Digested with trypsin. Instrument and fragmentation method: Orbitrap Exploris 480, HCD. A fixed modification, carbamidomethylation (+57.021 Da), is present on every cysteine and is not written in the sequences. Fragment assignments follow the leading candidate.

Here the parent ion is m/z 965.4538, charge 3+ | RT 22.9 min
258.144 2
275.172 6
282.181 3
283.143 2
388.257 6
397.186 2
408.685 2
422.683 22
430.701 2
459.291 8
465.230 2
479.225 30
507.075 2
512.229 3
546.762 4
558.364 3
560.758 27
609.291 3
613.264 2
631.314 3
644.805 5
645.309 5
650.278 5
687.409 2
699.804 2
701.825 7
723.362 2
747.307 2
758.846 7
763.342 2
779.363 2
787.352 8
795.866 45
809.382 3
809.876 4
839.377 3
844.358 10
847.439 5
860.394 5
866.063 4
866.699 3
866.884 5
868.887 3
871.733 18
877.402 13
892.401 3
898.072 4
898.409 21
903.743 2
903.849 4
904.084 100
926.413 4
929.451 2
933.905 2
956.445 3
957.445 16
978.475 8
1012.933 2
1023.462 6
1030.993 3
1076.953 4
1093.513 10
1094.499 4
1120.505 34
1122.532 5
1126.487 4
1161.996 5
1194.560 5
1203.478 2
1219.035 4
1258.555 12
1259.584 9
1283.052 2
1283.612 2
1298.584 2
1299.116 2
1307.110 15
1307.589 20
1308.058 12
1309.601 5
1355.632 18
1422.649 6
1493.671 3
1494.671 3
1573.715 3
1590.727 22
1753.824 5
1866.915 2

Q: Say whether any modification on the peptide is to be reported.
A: Negative.

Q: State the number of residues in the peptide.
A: Length: 26 residues.

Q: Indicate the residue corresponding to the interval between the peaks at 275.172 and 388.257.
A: The gap equals 113.085 and corresponds to leucine or isoleucine (L/I), which has a residue mass of 113.084.

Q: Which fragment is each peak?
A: y2 +QK at 275.172, y3 +L at 388.257, y4 +A at 459.291, y5 +V at 558.364, y6 +E at 687.409, y7 +C at 847.439, y8 +M at 978.475, y9 +D at 1093.513, y10 +T at 1194.560, y12 +NN at 1422.649, y13 +A at 1493.671, y14 +P at 1590.727, y14++ at 795.866, y15++ +Y at 877.402, y18++ +GHI at 1030.993, y22++ at 1258.555, y23++ +P at 1307.110, y23+++ at 871.733, y24++ +P at 1355.632, y24+++ at 904.084, b3 +AIP at 282.181, y2-NH3 at 258.144, y14-NH3 at 1573.715, y14-NH3++ at 787.352, y15-NH3++ at 868.887, y23-NH3++ at 1298.584, PAN internal at 283.143, PANN internal at 397.186, PANNTD internal at 613.264, PPPEND internal at 650.278, y13 iso1 at 1494.671

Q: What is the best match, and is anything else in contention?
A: AIPPPENDGHIYPANNTDMCEVALQK
P(correct): 0.99